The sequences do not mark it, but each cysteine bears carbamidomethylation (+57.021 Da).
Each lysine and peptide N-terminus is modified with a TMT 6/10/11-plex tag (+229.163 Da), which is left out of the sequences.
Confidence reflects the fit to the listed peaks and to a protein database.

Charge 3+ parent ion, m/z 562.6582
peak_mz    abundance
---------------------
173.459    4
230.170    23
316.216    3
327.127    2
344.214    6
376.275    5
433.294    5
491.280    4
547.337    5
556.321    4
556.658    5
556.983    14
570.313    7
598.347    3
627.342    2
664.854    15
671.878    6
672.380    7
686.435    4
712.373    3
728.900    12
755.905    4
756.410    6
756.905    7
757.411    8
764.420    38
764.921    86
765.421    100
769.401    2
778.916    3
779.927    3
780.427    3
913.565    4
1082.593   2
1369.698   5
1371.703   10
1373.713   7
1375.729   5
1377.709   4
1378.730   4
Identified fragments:
y1	376.275
y2	433.294
y3	547.337
y5	769.401
y8	1082.593
y9++	598.347
y10++	671.878
b1	344.214
b2	491.280
a1	316.216
parent-H2O+++	556.658
parent-NH3+++	556.983
intact tag	230.170
y10++ iso1	672.380
Ranked matches:
1. NFLSLLAENGK with a sodium ion in place of a proton (+21.982 Da); the site is not settled (tentative)
Neutral mass: 1684.953 Da

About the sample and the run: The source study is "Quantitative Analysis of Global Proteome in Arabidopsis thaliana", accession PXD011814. Taxonomy: Arabidopsis thaliana. Conditions of this sample: material: seedling. Digestion enzyme: trypsin. Recorded with HCD fragmentation (instrument: Q Exactive).